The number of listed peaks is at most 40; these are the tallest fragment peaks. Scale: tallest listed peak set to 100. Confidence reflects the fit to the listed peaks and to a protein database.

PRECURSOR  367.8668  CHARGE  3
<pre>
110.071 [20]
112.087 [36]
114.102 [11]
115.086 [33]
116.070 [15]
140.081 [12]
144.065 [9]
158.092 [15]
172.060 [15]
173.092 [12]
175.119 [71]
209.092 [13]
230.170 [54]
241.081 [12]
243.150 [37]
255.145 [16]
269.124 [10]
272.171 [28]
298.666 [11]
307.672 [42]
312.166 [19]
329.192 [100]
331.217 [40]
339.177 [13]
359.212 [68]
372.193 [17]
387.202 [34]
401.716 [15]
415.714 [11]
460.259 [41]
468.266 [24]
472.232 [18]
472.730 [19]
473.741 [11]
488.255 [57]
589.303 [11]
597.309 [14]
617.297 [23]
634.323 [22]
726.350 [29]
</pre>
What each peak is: 112.087 is immonium R-NH3, 158.092 is y1-NH3, 175.119 is y1, 230.170 is whole tag, 243.150 is y4++, 255.145 is y2-NH3, 272.171 is y2, 298.666 is y5-H2O++, 307.672 is y5++, 312.166 is y3-NH3, 329.192 is y3, 331.217 is a1, 359.212 is b1, 372.193 is y6++, 387.202 is b4++, 415.714 is b5++, 460.259 is a2, 468.266 is y4-NH3, 488.255 is b2, 589.303 is a3, 597.309 is y5-NH3, 617.297 is b3, 726.350 is y6-NH3
Likeliest peptide: (tmt)-EEERGPR
Est. probability: 0.99
Other contenders: none
Mods: a TMT 6/10/11-plex tag on the N-terminus
Theoretical neutral mass: 1100.5777 Da
Precursor mass error: +0.8 ppm
Taxon: Homo sapiens
Order taken from the database: none

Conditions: This sample is of Homo sapiens origin. Proteins were cut into peptides with trypsin. The instrument used was Q Exactive.